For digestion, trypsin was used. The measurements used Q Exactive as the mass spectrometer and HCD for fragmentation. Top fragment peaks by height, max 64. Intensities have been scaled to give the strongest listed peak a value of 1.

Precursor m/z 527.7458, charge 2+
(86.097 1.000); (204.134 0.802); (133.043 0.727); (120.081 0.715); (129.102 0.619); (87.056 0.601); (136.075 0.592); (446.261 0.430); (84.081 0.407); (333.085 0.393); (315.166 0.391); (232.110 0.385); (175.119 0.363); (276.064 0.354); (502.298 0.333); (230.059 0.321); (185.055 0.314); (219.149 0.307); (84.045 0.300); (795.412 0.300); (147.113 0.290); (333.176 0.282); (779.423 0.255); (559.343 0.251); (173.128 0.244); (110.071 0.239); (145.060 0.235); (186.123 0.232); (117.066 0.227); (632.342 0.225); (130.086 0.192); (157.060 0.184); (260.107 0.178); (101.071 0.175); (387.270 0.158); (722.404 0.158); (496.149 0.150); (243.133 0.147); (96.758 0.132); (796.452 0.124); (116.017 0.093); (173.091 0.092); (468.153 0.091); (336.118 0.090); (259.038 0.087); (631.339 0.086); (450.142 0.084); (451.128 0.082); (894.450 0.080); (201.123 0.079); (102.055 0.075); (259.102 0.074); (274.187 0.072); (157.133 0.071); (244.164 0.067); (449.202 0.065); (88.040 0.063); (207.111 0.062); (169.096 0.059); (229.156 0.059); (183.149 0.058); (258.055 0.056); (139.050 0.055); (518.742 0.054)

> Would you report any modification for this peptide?
Yes, the peptide bears carbamidomethylation on C1.

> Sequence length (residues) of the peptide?
Number of residues: 9.

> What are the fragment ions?
imm(E-18) 84.045 | imm(K-17) 84.081 | imm(L/I) 86.097 | imm(D) 88.040 | imm(E) 102.055 | y1-18 129.102 | y1-17 130.086 | a1 133.043 | imm(Y) 136.075 | y1 147.113 | y2-18 186.123 | y2 204.134 | int LE 243.133 | b2-18 258.055 | b2 276.064 | y3-18 315.166 | b3 333.085 | y3 333.176 | int DGY 336.118 | y4 446.261 | int DGYI 449.202 | a4 468.153 | b4 496.149 | prec-18^2+ 518.742 | y5 559.343 | y6 722.404 | y7 779.423 | y8 894.450

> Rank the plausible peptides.
C(cam)DGYILEGK (0.99)
Looks chimeric with: SGNYEDLVR/2 at m/z 526.75, with b2 145.060 | y1 175.119 | b3 259.102 | y2 274.187 | y3 387.270 | y4 502.298 | y5 631.339